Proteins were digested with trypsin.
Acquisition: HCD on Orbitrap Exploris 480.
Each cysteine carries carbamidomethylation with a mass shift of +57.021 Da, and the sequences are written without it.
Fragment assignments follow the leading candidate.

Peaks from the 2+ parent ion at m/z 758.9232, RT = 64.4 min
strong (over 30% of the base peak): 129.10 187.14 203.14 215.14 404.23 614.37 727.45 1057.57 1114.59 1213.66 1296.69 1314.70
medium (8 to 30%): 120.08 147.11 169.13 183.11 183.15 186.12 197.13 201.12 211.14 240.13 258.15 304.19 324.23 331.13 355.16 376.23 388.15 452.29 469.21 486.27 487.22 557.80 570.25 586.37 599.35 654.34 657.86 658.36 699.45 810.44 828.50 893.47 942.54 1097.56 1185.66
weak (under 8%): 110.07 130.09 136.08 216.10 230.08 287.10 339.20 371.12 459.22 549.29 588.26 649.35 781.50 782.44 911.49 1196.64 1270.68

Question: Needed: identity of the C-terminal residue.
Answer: Residue: alanine (A).

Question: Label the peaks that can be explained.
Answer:
ion	m/z
y2+	203.14
y3+	304.19
b4+	404.23
b6+	614.37
b7+	727.45
b8+	828.50
b9+	942.54
b10+	1057.57
b11+	1114.59
b11++	557.80
b12+	1213.66
b13+	1314.70
b13++	657.86
b11-NH3+	1097.56
b11-NH3++	549.29
b13-H2O+	1296.69
a4+	376.23
a6+	586.37
a7+	699.45
a12+	1185.66
int. VT-H2O	183.11
int. PL-CO	183.15
int. IT-CO	187.14
int. IT-H2O	197.13
int. VT	201.12
int. PL	211.14
int. IT	215.14
int. TN	216.10
int. ND	230.08
int. GVT-H2O	240.13
int. GVT	258.15
int. NDG	287.10
int. PLI	324.23
int. TND	331.13
int. GAPL	339.20
int. TNDG	388.15
int. PLITND	654.34
imm. F	120.08
b13++ isotope	658.36

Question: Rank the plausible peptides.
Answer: KFGAPLITNDGVTIA, probability 99%

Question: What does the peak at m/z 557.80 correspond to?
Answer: The ion at m/z 557.80 is b11++, corresponding to the first 11 residues (KFGAPLITNDG), charge 2+.

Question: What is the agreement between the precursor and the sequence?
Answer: Calculated m/z 758.9221 implies an error of +1.4 ppm.

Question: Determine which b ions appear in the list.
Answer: b4, b6, b7, b8, b9, b10, b11, b12 and b13.